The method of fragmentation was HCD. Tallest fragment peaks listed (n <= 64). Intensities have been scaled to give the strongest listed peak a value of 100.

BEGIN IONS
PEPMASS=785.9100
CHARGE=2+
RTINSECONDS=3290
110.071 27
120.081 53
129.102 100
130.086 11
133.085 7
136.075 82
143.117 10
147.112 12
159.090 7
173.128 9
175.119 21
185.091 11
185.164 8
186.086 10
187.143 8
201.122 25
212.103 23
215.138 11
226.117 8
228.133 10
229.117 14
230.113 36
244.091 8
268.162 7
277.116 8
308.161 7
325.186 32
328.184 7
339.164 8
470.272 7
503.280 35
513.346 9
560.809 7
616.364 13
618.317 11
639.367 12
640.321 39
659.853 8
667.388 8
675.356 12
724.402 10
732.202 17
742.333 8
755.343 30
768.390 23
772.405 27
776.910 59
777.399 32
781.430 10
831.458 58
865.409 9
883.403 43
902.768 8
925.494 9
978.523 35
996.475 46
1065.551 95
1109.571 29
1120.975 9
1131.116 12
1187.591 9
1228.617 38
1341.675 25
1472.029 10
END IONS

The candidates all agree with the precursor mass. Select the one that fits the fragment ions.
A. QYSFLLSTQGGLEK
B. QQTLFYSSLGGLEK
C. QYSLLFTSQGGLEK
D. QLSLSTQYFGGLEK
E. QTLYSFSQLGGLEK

Answer: E

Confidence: very high
Annotated peaks: 120.081 is imm. F; 129.102 is y1-H2O; 130.086 is y1-NH3; 136.075 is imm. Y; 147.112 is y1; 187.143 is TL-CO internal; 212.103 is b2-H2O; 215.138 is TL internal; 228.133 is LGG internal; 230.113 is b2; 325.186 is b3-H2O; 503.280 is y5; 616.364 is y6; 777.399 is p-NH3++; 831.458 is y8; 978.523 is y9; 1065.551 is y10; 1228.617 is y11